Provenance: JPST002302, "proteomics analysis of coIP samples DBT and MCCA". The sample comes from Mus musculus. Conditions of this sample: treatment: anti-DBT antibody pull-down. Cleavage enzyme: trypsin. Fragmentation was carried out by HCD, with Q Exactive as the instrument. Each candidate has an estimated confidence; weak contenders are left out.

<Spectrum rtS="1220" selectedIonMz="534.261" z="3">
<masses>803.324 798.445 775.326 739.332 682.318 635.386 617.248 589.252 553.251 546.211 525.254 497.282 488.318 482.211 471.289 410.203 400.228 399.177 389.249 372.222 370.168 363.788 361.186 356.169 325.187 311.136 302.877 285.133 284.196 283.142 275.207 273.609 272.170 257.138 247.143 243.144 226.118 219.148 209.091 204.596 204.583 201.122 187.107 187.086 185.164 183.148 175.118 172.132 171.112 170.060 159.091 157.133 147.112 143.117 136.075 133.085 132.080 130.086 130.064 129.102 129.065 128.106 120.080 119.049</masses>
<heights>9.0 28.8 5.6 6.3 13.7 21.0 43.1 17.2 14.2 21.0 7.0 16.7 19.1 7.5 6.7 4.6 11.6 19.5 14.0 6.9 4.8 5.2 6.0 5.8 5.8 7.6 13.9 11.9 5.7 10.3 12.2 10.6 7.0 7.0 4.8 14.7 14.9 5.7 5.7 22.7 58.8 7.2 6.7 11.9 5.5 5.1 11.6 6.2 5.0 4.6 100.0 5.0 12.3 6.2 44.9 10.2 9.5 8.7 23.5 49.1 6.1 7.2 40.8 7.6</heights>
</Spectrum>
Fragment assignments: 147.11 = y1 +K; 275.21 = y2 +K; 389.25 = y3 +N; 488.32 = y4 +V; 635.39 = y5 +F; 798.45 = y6 +Y; 285.13 = b2 +HF; 399.18 = b4 +GG; 546.21 = b5 +M(ox); 273.61 = b5(2+); 617.25 = b6 +A; 803.32 = b7 +W; 129.10 = y1-H2O; 130.09 = y1-NH3; 372.22 = y3-NH3; 471.29 = y4-NH3; 482.21 = b5-CH4SO; 553.25 = b6-CH4SO; 739.33 = b7-CH4SO; 257.14 = a2; 589.25 = a6; 775.33 = a7; 219.15 = int FV-CO; 243.14 = int NK; 247.14 = int FV; 283.14 = int YF-CO; 311.14 = int YF; 361.19 = int FVN; 410.20 = int YFV; 120.08 = imm(F); 136.08 = imm(Y); 159.09 = imm(W)
Sequence: HFGGM(ox)AWYFVNKK
Reliability: secure
Other candidates: none
Modifications: oxidation on M5
Theoretical neutral mass: 1599.7657 Da
Share of listed intensity explained: 64%
Backbone bonds with an ion: 10 of 12
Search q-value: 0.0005
Protein match: Small ribosomal subunit protein mS22 (Mrps22, Q9CXW2)
Position in protein: 266-278
Order not fixed by the main ion series: H1-F2